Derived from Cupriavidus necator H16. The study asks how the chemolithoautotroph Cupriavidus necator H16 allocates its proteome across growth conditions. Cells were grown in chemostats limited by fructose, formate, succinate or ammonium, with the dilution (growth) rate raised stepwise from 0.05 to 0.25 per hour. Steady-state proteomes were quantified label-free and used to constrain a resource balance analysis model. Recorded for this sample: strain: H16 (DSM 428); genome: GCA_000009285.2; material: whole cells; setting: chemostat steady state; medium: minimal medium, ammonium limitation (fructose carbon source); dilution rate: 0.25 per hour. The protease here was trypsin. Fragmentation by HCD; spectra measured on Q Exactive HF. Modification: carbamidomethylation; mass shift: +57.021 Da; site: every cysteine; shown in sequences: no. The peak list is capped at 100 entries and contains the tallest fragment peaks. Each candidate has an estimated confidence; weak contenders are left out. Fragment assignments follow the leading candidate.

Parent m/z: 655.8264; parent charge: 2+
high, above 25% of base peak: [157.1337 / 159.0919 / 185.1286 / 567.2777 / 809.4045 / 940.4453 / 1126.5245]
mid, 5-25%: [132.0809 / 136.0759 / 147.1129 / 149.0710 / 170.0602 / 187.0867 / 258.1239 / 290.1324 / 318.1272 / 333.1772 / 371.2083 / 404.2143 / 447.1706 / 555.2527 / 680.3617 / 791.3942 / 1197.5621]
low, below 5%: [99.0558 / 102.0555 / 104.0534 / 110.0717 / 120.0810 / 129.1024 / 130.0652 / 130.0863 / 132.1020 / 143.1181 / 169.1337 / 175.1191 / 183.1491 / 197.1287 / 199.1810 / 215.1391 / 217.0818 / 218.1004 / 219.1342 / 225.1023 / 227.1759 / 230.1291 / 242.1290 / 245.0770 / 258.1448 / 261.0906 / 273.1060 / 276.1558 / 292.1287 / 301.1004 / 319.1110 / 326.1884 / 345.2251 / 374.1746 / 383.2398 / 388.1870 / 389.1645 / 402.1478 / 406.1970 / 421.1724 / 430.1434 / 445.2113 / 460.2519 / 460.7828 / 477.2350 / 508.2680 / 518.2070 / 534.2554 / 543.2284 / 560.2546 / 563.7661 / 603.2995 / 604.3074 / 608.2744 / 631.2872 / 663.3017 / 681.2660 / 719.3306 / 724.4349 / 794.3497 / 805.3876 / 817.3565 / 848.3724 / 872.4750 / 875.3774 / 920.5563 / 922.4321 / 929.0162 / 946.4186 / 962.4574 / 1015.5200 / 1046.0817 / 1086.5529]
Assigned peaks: {"y1 +K": 147.11, "y2 +E": 276.16, "y3 +G": 333.18, "y4 +A": 404.21, "y5 +Y": 567.28, "y6 +I": 680.36, "y7 +E": 809.40, "y8 +M": 940.45, "y9 +W": 1126.52, "y9++": 563.77, "y10 +A": 1197.56, "b2 +IA": 185.13, "b3 +W": 371.21, "b5 +ME": 631.29, "y1-H2O": 129.10, "y1-NH3": 130.09, "y2-H2O": 258.14, "y7-H2O": 791.39, "y8-H2O": 922.43, "y9-NH3++": 555.25, "a2": 157.13, "a5": 603.30, "internal AW-CO": 230.13, "internal AW": 258.12, "internal ME": 261.09, "internal WM-CO": 290.13, "internal YAG": 292.13, "internal WM": 318.13, "internal MEI": 374.17, "internal EIY-H2O": 388.19, "internal AWM": 389.16, "internal EIY": 406.20, "internal YAGE": 421.17, "internal WME": 447.17, "internal EIYA": 477.24, "internal AWME": 518.21, "internal WMEI": 560.25, "immonium E": 102.06, "immonium M": 104.05, "immonium Y": 136.08, "immonium W": 159.09}
Leading candidate: IAWMEIYAGEK [almost certain, 99%]
PTMs: none | Chemical formula: C61H91N13O17S | Calculated monoisotopic mass: 1309.6377 Da | Matched intensity: 80% | Bond coverage: 10 of 10 | From protein: Isocitrate dehydrogenase [NADP] (icd1, Q0K790) | Protein positions: 63-73
Another precursor seems to contribute: VPDIGDYDAVPVIEVHVK/3 at m/z 655.68, with b2 197.13, y3 383.24, y6 724.43, b8 875.38, y8 920.56, b9 946.42